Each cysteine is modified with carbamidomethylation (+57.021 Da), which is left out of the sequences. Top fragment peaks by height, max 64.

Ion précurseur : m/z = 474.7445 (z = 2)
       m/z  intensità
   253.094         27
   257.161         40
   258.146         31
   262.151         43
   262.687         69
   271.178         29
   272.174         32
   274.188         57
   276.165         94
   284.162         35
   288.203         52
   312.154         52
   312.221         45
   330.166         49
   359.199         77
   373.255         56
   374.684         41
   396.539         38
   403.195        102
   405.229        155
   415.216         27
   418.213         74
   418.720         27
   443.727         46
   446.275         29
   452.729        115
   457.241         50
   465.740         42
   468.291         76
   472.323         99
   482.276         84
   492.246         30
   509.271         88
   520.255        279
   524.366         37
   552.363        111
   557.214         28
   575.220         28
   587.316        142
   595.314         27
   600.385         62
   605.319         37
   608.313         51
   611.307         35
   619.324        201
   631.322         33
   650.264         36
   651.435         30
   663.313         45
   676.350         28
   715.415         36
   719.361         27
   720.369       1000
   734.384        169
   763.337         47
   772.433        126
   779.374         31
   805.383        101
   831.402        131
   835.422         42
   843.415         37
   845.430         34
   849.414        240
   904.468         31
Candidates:
1) VETVDMVR - 99%
Precursor error: -0.2 ppm; Intensity explained: 43%; Bond coverage: 6 of 7; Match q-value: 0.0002; Species: Myxococcus xanthus; Order not shown by the fragments: V7-R8
Annotation:
y2-NH3	257.161
y2	274.188
b3-H2O	312.154
b3	330.166
y3	405.229
precursor-H2O²⁺	465.740
y4	520.255
y5	619.324
y6	720.369
y7-H2O	831.402
y7	849.414

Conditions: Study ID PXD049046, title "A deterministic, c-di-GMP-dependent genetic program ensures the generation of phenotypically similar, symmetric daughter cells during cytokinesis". The sample is from Myxococcus xanthus. Sample details: material: cells; treatment: biotin 100 µM and cephalexin 35 µg/ml; time: 4 h; medium: 1% CTT liquid medium; extract: streptavidin enrichment of biotinylated proteins, on-bead tryptic digest. The peptides come from proteins digested with trypsin. How were the spectra acquired? On Orbitrap Exploris 480, using HCD.